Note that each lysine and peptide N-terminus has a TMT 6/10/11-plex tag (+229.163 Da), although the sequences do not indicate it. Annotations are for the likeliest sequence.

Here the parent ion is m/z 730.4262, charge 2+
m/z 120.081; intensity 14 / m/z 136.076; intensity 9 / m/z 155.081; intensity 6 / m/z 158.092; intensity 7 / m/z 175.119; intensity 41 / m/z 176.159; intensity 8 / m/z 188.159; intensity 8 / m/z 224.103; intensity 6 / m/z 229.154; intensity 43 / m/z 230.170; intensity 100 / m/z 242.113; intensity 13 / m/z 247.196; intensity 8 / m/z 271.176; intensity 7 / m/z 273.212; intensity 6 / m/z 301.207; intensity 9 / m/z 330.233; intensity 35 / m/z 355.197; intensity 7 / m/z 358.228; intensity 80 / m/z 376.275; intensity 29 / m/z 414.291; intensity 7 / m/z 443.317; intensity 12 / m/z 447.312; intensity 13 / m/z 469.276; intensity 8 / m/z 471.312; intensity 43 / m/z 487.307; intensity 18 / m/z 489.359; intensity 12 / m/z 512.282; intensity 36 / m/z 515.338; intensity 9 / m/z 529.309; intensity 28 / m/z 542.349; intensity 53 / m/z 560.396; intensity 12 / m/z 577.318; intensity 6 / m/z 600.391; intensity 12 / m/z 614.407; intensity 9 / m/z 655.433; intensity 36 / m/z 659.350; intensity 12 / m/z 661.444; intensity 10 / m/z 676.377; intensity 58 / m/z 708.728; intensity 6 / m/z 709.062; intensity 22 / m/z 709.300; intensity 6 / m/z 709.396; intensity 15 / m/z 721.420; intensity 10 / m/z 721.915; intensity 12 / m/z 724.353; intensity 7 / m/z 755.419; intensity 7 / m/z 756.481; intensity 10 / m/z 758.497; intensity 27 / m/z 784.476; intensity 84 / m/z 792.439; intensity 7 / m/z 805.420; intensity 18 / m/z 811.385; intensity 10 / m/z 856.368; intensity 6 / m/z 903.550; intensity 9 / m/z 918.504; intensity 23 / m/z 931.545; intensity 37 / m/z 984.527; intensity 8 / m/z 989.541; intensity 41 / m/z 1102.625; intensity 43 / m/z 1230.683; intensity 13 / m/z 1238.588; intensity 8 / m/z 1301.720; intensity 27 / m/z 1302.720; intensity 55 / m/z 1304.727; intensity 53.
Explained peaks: 175.119 is y1 +R | 529.309 is y5 | 676.377 is y6 +F | 805.420 is y7 +E | 918.504 is y8 +L | 989.541 is y9 +A | 1102.625 is y10 +L | 358.228 is b1 +Q | 471.312 is b2 +L | 542.349 is b3 +A | 655.433 is b4 +L | 784.476 is b5 +E | 931.545 is b6 +F | 158.092 is y1-17 | 271.176 is y2-17 | 512.282 is y5-17 | 659.350 is y6-17 | 330.233 is a1 | 443.317 is a2 | 756.481 is a5 | 903.550 is a6 | 721.420 is parent-18^2+ | 721.915 is parent-17^2+ | 155.081 is int PG | 224.103 is int PGS-18 | 242.113 is int PGS | 355.197 is int PGSL | 120.081 is imm. F | 230.170 is intact tag
First choice: QLALEFPGSLR 99%
PTMs: only the fixed ones; Calculated monoisotopic mass: 1458.8398 Da; Explained intensity: 63%; Bonds covered: 7 of 10; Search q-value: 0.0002; Protein match: ER membrane protein complex subunit 2 (EMC2B, Q9VEQ2); Measured neutral mass: 1458.838 Da

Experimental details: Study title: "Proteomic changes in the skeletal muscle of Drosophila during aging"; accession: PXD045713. Sample species: Drosophila melanogaster. Recorded for this sample: run type: fraction series; strain: w1118; material: thorax (skeletal muscle), male; mixed conditions: age 1 week and 8 weeks; fraction: 2. The peptides result from digestion with trypsin. Instrument: Orbitrap Fusion; fragmentation: HCD.